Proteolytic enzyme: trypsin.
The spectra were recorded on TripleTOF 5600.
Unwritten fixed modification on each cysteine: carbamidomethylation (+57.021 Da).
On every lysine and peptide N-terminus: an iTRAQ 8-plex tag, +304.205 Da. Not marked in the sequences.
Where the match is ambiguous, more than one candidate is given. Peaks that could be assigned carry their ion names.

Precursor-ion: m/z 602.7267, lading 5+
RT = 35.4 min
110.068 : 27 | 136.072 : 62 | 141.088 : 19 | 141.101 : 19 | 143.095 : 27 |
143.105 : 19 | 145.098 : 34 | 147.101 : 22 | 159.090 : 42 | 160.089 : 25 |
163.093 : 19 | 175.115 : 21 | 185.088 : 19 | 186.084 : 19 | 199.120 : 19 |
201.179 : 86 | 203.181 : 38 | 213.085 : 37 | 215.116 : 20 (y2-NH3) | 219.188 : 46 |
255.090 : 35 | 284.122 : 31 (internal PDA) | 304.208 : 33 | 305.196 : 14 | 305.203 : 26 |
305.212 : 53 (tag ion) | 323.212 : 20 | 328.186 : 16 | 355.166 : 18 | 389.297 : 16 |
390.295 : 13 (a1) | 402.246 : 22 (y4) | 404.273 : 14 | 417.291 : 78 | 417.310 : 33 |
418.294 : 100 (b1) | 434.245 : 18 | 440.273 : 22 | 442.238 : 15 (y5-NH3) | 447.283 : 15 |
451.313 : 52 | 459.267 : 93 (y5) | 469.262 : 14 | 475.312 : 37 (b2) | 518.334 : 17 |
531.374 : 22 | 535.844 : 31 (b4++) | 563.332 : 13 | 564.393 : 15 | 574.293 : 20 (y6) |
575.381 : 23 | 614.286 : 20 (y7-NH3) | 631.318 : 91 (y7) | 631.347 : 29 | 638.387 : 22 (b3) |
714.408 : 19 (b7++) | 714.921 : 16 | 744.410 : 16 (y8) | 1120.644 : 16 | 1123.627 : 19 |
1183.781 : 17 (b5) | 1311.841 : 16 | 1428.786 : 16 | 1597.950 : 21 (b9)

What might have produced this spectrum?
LGYKLEDVAGQEPDAALGN[+0.9840]GGLGR [0.99]